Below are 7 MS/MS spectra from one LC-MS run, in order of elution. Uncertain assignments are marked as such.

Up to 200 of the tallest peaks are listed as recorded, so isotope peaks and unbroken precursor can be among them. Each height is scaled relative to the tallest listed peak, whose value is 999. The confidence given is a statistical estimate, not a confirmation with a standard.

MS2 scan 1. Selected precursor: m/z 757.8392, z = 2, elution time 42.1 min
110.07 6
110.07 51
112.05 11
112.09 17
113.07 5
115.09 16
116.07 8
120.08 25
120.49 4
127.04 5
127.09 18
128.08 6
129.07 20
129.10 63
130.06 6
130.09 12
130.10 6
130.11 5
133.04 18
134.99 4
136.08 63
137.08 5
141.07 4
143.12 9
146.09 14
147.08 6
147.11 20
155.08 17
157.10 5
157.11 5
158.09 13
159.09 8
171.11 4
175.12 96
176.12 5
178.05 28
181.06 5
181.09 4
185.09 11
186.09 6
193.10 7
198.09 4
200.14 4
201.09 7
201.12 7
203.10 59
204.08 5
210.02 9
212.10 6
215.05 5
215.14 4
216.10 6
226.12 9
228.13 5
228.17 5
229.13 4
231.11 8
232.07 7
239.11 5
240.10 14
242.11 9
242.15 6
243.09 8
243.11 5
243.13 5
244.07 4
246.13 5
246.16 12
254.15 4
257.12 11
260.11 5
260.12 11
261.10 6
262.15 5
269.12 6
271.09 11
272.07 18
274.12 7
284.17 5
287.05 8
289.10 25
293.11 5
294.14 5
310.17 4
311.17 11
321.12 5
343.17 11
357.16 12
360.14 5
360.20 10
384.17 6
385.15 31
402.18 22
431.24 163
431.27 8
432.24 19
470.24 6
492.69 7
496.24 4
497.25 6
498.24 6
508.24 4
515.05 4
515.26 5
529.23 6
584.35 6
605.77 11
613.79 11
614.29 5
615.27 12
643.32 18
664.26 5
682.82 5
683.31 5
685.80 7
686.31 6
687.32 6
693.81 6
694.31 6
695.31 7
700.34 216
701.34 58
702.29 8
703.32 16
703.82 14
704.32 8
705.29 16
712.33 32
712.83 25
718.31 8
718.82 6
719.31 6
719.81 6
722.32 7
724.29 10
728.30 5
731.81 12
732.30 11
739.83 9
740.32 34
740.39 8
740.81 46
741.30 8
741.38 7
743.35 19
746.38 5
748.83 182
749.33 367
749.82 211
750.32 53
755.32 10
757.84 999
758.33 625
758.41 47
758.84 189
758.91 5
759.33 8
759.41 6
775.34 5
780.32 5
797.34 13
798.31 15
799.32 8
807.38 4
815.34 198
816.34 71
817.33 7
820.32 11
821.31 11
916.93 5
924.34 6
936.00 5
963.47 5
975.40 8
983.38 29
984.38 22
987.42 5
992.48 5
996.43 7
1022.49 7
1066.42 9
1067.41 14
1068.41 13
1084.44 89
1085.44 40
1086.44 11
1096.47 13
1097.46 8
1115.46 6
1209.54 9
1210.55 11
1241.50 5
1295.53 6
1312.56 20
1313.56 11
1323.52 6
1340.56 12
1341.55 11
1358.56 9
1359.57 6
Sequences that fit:
  QC[+57.0215]LIYDGPDANAR and a sodium ion in place of a proton (+21.982 Da), position not fixed by the fragments, 0.90
Fragment matches: 175.12: y_1; 246.16: y_2; 360.20: y_3; 431.24: y_4; 643.32: y_6; 700.34: y_7; 613.79: y_11^2; 693.81: y_12^2; 289.10: b_2; 402.18: b_3; 515.26: b_4; 815.34: b_6; 1084.44: b_9; 1340.56: b_12; 157.11: y_1-H2O; 158.09: y_1-NH3; 229.13: y_2-NH3; 343.17: y_3-NH3; 529.23: y_5-NH3; 683.31: y_7-NH3; 820.32: y_8-NH3; 983.38: y_9-NH3; 1096.47: y_10-NH3; 1209.54: y_11-NH3; 271.09: b_2-H2O; 272.07: b_2-NH3; 384.17: b_3-H2O; 385.15: b_3-NH3; 497.25: b_4-H2O; 498.24: b_4-NH3; 798.31: b_6-NH3; 1066.42: b_9-H2O; 1067.41: b_9-NH3; 1323.52: b_12-NH3; 261.10: a_2; 1312.56: a_12; 748.83: precursor-H2O^2; 749.33: precursor-NH3^2; 757.84: precursor^2; 127.09: GP-CO internal; 155.08: GP internal; 186.09: AN internal; 246.13: C[+57.0215]L-CO internal; 257.12: ANA internal; 274.12: C[+57.0215]L internal; 112.09: R-NH3 immonium; 133.04: C(cam) immonium; 136.08: Y immonium; 137.08: Y immonium M+1; 176.12: y_1 M+1; 432.24: y_4 M+1; 614.29: y_11^2 M+1; 694.31: y_12^2 M+1; 701.34: y_7 M+1; 749.82: precursor-NH3^2 M+1; 750.32: precursor-NH3^2 M+2; 799.32: b_6-NH3 M+1; 816.34: b_6 M+1; 821.31: y_8-NH3 M+1; 1068.41: b_9-NH3 M+1; 1085.44: b_9 M+1; 1086.44: b_9 M+2; 1210.55: y_11-NH3 M+1; 1313.56: a_12 M+1

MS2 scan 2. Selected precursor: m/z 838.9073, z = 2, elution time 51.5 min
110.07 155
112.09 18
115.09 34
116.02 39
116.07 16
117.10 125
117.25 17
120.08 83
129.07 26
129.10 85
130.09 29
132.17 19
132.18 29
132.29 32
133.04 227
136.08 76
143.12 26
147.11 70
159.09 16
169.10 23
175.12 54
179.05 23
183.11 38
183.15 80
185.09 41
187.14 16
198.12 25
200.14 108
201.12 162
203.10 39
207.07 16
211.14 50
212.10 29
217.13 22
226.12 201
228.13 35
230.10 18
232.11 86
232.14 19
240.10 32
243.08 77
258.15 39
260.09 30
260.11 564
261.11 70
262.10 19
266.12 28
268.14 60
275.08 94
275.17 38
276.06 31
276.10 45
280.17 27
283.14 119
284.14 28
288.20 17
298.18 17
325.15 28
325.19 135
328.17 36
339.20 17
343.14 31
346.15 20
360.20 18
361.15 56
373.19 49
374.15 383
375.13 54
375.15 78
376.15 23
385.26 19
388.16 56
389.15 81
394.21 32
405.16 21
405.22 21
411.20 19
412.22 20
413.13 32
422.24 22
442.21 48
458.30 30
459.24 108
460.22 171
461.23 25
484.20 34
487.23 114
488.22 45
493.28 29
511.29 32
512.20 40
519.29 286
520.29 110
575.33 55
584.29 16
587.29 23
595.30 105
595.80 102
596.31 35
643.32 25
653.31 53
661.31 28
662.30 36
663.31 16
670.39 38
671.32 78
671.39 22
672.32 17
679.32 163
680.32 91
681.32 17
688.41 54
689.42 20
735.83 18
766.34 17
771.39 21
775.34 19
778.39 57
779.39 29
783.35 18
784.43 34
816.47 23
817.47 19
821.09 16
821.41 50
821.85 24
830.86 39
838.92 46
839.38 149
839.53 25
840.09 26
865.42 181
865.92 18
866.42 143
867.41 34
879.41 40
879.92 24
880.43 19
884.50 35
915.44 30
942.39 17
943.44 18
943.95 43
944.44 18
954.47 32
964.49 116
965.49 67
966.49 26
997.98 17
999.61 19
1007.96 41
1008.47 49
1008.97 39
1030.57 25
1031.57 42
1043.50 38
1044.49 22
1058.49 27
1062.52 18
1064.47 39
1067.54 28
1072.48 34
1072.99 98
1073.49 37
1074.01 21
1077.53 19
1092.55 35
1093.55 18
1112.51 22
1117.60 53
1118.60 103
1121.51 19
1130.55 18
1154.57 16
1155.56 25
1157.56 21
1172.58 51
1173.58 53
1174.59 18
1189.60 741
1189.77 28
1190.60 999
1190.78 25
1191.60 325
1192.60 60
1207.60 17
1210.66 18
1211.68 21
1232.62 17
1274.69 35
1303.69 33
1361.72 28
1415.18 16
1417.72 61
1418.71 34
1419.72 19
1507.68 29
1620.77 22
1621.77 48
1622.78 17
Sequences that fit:
  VC[+57.0215]N[+0.9840]IPQVSVC[+57.0215]PFQK, 0.75
  other, 0.25
Fragment matches: 147.11: y_1; 275.17: y_2; 422.24: y_3; 519.29: y_4; 679.32: y_5; 778.39: y_6; 865.42: y_7; 964.49: y_8; 1092.55: y_9; 1189.60: y_10; 595.30: y_10^2; 1417.72: y_12; 260.11: b_2; 375.13: b_3; 488.22: b_4; 129.10: y_1-H2O; 130.09: y_1-NH3; 258.15: y_2-NH3; 405.22: y_3-NH3; 662.30: y_5-NH3; 1172.58: y_10-NH3; 232.11: a_2; 460.22: a_4; 325.19: PQV internal; 339.20: IPQ internal; 373.19: PFQ internal; 389.15: C[+57.0215]N[+0.9840]I internal; 405.16: C[+57.0215]PF internal; 412.22: PQVS internal; 511.29: PQVSV internal; 671.32: PQVSVC[+57.0215] internal; 120.08: F immonium; 133.04: C(cam) immonium; 261.11: b_2 M+1; 461.23: a_4 M+1; 520.29: y_4 M+1; 595.80: y_10^2 M+1; 596.31: y_10^2 M+2; 672.32: PQVSVC[+57.0215] internal M+1; 680.32: y_5 M+1; 681.32: y_5 M+2; 779.39: y_6 M+1; 866.42: y_7 M+1; 965.49: y_8 M+1; 966.49: y_8 M+2; 1093.55: y_9 M+1; 1173.58: y_10-NH3 M+1; 1174.59: y_10-NH3 M+2; 1190.60: y_10 M+1; 1191.60: y_10 M+2; 1192.60: y_10 M+3; 1418.71: y_12 M+1; 1419.72: y_12 M+2

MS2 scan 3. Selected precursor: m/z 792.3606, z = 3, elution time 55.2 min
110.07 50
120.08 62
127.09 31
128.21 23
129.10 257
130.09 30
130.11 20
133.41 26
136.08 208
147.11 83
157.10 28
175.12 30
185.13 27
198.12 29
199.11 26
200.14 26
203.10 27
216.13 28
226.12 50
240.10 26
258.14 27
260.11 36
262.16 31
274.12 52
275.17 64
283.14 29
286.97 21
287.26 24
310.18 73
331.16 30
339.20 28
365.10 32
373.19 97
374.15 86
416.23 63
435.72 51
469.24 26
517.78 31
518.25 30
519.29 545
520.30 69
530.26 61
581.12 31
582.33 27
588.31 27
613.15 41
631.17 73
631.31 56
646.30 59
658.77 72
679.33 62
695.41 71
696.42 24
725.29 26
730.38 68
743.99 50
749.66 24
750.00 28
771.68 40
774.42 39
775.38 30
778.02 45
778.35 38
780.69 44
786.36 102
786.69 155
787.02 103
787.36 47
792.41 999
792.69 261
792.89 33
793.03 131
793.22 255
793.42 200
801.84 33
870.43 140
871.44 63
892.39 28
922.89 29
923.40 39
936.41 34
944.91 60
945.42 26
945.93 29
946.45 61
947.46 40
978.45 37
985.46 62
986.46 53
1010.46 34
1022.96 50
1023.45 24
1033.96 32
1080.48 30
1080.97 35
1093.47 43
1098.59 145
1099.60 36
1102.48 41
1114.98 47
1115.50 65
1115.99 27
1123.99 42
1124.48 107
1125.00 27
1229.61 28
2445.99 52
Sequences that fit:
  KSDGVSLSPDEYITDVTGYYK, carrying a potassium ion in place of a proton (+37.956 Da) at an undetermined site, 0.90
Fragment matches: 147.11: y_1; 310.18: y_2; 530.26: y_4; 631.31: y_5; 730.38: y_6; 946.45: y_8; 944.91: y_16^2; 1022.96: y_18^2; 1080.48: y_19^2; 1123.99: y_20^2; 749.66: y_20^3; 216.13: b_2; 331.16: b_3; 658.77: b_12^2; 923.40: b_17^2; 1114.98: b_20^2; 129.10: y_1-H2O; 130.09: y_1-NH3; 892.39: y_15-H2O^2; 936.41: y_16-NH3^2; 198.12: b_2-H2O; 199.11: b_2-NH3; 469.24: b_5-H2O; 786.36: precursor-H2O^3; 258.14: VTG internal; 136.08: Y immonium; 130.11: y_1-H2O M+1; 750.00: y_20^3 M+1; 786.69: precursor-H2O^3 M+1; 787.02: precursor-H2O^3 M+2; 787.36: precursor-H2O^3 M+3; 945.42: y_16^2 M+1; 945.93: y_16^2 M+2; 947.46: y_8 M+1; 1023.45: y_18^2 M+1; 1124.48: y_20^2 M+1

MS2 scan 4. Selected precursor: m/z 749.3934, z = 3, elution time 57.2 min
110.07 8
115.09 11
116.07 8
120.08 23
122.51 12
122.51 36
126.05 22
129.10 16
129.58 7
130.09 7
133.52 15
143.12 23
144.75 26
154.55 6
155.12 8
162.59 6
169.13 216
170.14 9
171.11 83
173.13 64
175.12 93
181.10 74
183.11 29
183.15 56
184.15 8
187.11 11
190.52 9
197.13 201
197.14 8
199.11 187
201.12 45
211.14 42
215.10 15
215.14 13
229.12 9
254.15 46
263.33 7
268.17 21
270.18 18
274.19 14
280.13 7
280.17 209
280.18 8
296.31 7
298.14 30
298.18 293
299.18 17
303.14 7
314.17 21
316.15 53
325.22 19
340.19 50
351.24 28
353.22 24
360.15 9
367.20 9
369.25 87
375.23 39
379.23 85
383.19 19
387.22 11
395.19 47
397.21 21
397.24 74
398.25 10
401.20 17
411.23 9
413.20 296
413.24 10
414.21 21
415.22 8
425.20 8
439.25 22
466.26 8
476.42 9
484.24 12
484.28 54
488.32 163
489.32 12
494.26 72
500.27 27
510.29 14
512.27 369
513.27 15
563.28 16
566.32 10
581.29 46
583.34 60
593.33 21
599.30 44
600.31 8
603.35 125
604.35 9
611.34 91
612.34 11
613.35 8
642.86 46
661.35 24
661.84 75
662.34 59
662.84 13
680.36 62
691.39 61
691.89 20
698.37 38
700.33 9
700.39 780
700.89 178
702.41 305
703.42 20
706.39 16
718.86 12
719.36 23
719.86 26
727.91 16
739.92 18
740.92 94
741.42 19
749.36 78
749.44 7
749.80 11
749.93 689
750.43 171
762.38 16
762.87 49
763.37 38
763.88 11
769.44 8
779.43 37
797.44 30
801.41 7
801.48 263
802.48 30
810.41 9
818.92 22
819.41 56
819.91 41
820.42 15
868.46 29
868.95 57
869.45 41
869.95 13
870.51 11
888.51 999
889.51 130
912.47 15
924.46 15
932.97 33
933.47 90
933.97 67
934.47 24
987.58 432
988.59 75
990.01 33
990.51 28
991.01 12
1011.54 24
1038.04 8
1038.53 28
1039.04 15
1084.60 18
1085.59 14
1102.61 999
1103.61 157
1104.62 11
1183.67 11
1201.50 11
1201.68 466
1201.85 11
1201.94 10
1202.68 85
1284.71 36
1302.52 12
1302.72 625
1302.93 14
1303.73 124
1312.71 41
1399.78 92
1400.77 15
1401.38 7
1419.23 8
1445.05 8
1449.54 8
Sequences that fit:
  GLPLEVISN[+0.9840]GYQ[+0.9840]ISLEEARR, 0.85
  other, 0.15
Modifications: deamidation on N9 and deamidation on Q12
Monoisotopic mass: 2245.1590 Da
Matched intensity: 8%
Cleavages seen: 10 of 19
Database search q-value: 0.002
Fragment matches: 175.12: y_1; 387.22: y_6^2; 661.84: y_11^2; 719.36: y_12^2; 762.87: y_13^2; 819.41: y_14^2; 868.95: y_15^2; 933.47: y_16^2; 990.01: y_17^2; 1038.53: y_18^2; 171.11: b_2; 268.17: b_3; 510.29: b_5; 810.41: y_14-H2O^2; 924.46: y_16-H2O^2; 143.12: a_2; 662.34: y_11^2 M+1; 719.86: y_12^2 M+1; 763.37: y_13^2 M+1; 763.88: y_13^2 M+2; 819.91: y_14^2 M+1; 820.42: y_14^2 M+2; 869.45: y_15^2 M+1; 869.95: y_15^2 M+2; 933.97: y_16^2 M+1; 934.47: y_16^2 M+2; 990.51: y_17^2 M+1; 991.01: y_17^2 M+2; 1039.04: y_18^2 M+1

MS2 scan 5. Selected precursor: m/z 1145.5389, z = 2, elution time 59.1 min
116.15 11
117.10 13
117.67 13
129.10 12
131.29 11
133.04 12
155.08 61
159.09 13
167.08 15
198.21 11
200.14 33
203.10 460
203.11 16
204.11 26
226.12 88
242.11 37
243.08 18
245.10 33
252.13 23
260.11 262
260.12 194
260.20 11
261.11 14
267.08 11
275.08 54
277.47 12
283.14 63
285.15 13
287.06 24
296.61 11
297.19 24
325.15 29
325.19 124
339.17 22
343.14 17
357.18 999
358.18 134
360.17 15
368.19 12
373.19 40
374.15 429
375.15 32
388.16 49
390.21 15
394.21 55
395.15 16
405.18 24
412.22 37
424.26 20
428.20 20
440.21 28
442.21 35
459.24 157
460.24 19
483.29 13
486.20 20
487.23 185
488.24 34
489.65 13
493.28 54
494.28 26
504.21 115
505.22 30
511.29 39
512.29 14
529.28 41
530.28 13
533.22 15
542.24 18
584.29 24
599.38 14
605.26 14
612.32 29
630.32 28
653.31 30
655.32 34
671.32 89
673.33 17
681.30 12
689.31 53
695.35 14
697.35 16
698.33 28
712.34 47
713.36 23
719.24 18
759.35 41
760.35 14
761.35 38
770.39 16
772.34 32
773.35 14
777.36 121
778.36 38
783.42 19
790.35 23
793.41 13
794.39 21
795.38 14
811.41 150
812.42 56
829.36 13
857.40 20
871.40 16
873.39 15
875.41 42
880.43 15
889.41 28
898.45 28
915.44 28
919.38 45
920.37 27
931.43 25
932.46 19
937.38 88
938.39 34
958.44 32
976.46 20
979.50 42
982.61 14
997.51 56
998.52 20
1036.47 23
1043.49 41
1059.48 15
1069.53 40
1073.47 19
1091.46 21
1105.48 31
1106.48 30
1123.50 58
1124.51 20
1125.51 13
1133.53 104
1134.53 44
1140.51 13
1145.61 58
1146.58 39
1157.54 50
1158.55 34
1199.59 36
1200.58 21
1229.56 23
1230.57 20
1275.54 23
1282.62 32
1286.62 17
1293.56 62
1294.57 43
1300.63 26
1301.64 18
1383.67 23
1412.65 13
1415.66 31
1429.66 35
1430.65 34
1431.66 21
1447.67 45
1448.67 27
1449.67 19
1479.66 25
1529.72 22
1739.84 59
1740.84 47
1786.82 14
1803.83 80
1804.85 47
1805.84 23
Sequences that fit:
  VC[+57.0215]NIPQVSVC[+57.0215]PFQK[+27.9949]TM[+15.9949]PGPS, 0.90
Modifications: carbamidomethylation on C2, carbamidomethylation on C10, formylation on K14 and oxidation on M16
Monoisotopic mass: 2289.0592 Da
Matched intensity: 71%
Cleavages seen: 17 of 19
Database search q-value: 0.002
Fragment matches: 203.10: y_2; 260.12: y_3; 357.18: y_4; 504.21: y_5; 605.26: y_6; 761.35: y_7; 889.41: y_8; 1036.47: y_9; 1133.53: y_10; 1293.56: y_11; 1479.66: y_13; 1803.83: y_16; 260.11: b_2; 374.15: b_3; 487.23: b_4; 584.29: b_5; 712.34: b_6; 811.41: b_7; 898.45: b_8; 997.51: b_9; 1157.54: b_10; 1529.72: b_13; 242.11: y_3-H2O; 339.17: y_4-H2O; 440.21: y_5-CH4SO; 486.20: y_5-H2O; 871.40: y_8-H2O; 1069.53: y_10-CH4SO; 1229.56: y_11-CH4SO; 1275.54: y_11-H2O; 1415.66: y_13-CH4SO; 1739.84: y_16-CH4SO; 1786.82: y_16-NH3; 793.41: b_7-H2O; 794.39: b_7-NH3; 880.43: b_8-H2O; 979.50: b_9-H2O; 1140.51: b_10-NH3; 958.44: b_16-H2O^2; 459.24: a_4; 783.42: a_7; 155.08: PG internal; 226.12: PQ internal; 245.10: M[+15.9949]P internal; 252.13: PGP internal; 275.08: C[+57.0215]N internal; 285.15: QK[+27.9949] internal; 325.19: NIP internal; 373.19: PFQ internal; 388.16: C[+57.0215]NI internal; 405.18: K[+27.9949]TM[+15.9949] internal; 412.22: PQVS internal; 511.29: PQVSV internal; 529.28: PFQK[+27.9949] internal; 630.32: PFQK[+27.9949]T internal; 671.32: PQVSVC[+57.0215] internal; 777.36: PFQK[+27.9949]TM[+15.9949] internal; 133.04: C(cam) immonium; 204.11: y_2 M+1; 261.11: b_2 M+1; 358.18: y_4 M+1; 375.15: b_3 M+1; 460.24: a_4 M+1; 488.24: b_4 M+1; 505.22: y_5 M+1; 512.29: PQVSV internal M+1; 530.28: PFQK[+27.9949] internal M+1; 778.36: PFQK[+27.9949]TM[+15.9949] internal M+1; 812.42: b_7 M+1; 998.52: b_9 M+1; 1134.53: y_10 M+1; 1158.55: b_10 M+1; 1230.57: y_11-CH4SO M+1; 1294.57: y_11 M+1; 1740.84: y_16-CH4SO M+1; 1804.85: y_16 M+1; 1805.84: y_16 M+2

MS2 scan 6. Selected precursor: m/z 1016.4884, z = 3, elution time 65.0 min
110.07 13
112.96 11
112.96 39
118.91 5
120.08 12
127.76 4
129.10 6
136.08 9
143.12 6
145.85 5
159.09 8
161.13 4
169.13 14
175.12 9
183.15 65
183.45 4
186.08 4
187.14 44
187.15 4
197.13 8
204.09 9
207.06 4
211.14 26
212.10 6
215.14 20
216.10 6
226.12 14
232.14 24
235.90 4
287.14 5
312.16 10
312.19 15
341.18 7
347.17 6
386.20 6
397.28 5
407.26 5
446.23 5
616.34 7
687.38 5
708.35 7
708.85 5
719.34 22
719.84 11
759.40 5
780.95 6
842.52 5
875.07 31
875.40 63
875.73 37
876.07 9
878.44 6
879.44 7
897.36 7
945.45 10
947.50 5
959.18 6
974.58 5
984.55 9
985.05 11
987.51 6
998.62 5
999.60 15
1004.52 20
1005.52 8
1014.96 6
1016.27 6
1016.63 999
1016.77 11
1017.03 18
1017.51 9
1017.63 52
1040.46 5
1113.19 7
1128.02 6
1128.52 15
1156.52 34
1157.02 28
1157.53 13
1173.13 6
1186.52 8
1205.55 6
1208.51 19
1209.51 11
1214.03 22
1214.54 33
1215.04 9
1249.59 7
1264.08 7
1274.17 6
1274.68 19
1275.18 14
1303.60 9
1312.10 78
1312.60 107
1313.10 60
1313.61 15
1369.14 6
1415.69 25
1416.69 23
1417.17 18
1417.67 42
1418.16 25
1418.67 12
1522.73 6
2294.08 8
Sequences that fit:
  TIPIPVDGPESIEFDPQGEGPYAAVVDGR and a sodium ion in place of a proton (+21.982 Da), position not fixed by the fragments, 0.90
Fragment matches: 175.12: y_1; 232.14: y_2; 347.17: y_3; 446.23: y_4; 616.34: y_6; 687.38: y_7; 947.50: y_9; 1004.52: y_10; 1415.69: y_14; 708.35: y_14^2; 1128.02: y_21^2; 1156.52: y_22^2; 1214.03: y_23^2; 1312.10: y_25^2; 1417.17: y_27^2; 215.14: b_2; 312.19: b_3; 1303.60: y_25-NH3^2; 197.13: b_2-H2O; 407.26: b_4-H2O; 187.14: a_2; 312.16: PVD internal; 120.08: F immonium; 136.08: Y immonium; 708.85: y_14^2 M+1; 1005.52: y_10 M+1; 1128.52: y_21^2 M+1; 1157.02: y_22^2 M+1; 1157.53: y_22^2 M+2; 1214.54: y_23^2 M+1; 1215.04: y_23^2 M+2; 1312.60: y_25^2 M+1; 1313.10: y_25^2 M+2; 1416.69: y_14 M+1; 1417.67: y_27^2 M+1; 1418.16: y_27^2 M+2; 1418.67: y_27^2 M+3

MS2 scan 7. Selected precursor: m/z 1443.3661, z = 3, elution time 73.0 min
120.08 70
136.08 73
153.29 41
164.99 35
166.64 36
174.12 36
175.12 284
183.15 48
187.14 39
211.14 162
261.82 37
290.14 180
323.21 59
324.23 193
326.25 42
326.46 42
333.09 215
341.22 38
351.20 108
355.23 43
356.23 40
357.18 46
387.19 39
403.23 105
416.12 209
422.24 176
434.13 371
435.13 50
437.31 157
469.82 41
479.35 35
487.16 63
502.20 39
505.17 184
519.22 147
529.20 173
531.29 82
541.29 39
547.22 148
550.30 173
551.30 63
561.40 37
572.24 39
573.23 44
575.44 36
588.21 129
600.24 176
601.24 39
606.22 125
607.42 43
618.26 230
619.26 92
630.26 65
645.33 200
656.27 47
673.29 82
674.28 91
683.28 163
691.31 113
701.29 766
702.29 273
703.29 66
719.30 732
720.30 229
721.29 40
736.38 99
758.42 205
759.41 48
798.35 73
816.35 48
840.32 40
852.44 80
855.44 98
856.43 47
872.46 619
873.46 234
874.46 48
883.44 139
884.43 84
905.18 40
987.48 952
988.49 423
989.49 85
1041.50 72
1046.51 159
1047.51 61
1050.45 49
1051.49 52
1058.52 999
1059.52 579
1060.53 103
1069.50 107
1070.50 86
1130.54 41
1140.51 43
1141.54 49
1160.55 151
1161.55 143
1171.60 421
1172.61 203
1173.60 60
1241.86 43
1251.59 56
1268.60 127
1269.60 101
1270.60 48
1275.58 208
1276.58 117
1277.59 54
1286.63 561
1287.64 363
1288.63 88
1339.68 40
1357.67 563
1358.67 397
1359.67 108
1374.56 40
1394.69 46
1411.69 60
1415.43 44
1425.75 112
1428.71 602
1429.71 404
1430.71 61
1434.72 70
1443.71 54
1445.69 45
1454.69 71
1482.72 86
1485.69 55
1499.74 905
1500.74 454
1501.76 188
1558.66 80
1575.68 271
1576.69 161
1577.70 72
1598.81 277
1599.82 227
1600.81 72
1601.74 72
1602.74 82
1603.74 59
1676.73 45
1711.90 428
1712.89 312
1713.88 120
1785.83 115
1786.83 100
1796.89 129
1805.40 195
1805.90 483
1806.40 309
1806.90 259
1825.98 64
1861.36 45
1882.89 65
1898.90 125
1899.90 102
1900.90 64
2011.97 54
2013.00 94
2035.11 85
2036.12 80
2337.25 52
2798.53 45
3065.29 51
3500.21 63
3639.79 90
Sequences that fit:
  C[+57.0215]GDTIATPPGVAQWFYNN[+0.9840]GNEPLILVAAADIAN[+0.9840]NLNQLDR, 0.70
  C[+57.0215]GDTIATPPGVAQWFYN[+0.9840]NGNEPLILVAAADIAN[+0.9840]NLNQLDR, 0.15
  C[+57.0215]GDTIATPPGVAQWFYNNGN[+0.9840]EPLILVAAADIAN[+0.9840]NLNQLDR, 0.10
The peaks do not settle the modification site.
Fragment matches (best match): 175.12: y_1; 290.14: y_2; 403.23: y_3; 531.29: y_4; 645.33: y_5; 758.42: y_6; 872.46: y_7; 987.48: y_8; 1058.52: y_9; 1171.60: y_10; 1286.63: y_11; 1357.67: y_12; 1428.71: y_13; 1499.74: y_14; 1598.81: y_15; 1711.90: y_16; 2035.11: y_19; 1805.40: y_33^2; 333.09: b_3; 434.13: b_4; 547.22: b_5; 618.26: b_6; 719.30: b_7; 816.35: b_8; 1069.50: b_11; 1268.60: b_13; 1601.74: b_15; 855.44: y_7-NH3; 1041.50: y_9-NH3; 1411.69: y_13-NH3; 1482.72: y_14-NH3; 1796.89: y_33-NH3^2; 416.12: b_4-H2O; 529.20: b_5-H2O; 600.24: b_6-H2O; 701.29: b_7-H2O; 798.35: b_8-H2O; 1051.49: b_11-H2O; 519.22: a_5; 691.31: a_7; 183.15: PL-CO internal; 211.14: PL internal; 324.23: PLI internal; 351.20: PPGV internal; 355.23: LVAA internal; 357.18: QLD internal; 387.19: GDTI internal; 422.24: PPGVA internal; 437.31: PLIL internal; 550.30: PPGVAQ internal; 607.42: PLILVA internal; 120.08: F immonium; 136.08: Y immonium; 435.13: b_4 M+1; 551.30: PPGVAQ internal M+1; 601.24: b_6-H2O M+1; 619.26: b_6 M+1; 702.29: b_7-H2O M+1; 703.29: b_7-H2O M+2; 720.30: b_7 M+1; 759.41: y_6 M+1; 856.43: y_7-NH3 M+1; 873.46: y_7 M+1; 874.46: y_7 M+2; 988.49: y_8 M+1; 989.49: y_8 M+2; 1059.52: y_9 M+1; 1060.53: y_9 M+2; 1070.50: b_11 M+1; 1172.61: y_10 M+1; 1173.60: y_10 M+2; 1269.60: b_13 M+1; 1270.60: b_13 M+2; 1287.64: y_11 M+1; 1288.63: y_11 M+2; 1358.67: y_12 M+1; 1359.67: y_12 M+2; 1429.71: y_13 M+1; 1430.71: y_13 M+2; 1500.74: y_14 M+1; 1599.82: y_15 M+1; 1600.81: y_15 M+2; 1602.74: b_15 M+1; 1603.74: b_15 M+2; 1712.89: y_16 M+1; 1805.90: y_33^2 M+1; 1806.40: y_33^2 M+2; 1806.90: y_33^2 M+3; 2036.12: y_19 M+1

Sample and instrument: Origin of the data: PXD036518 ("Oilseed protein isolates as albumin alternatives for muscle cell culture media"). Proteins were subjected to digestion with trypsin. Instrument used: Orbitrap Exploris 480. Fragmentation used: HCD.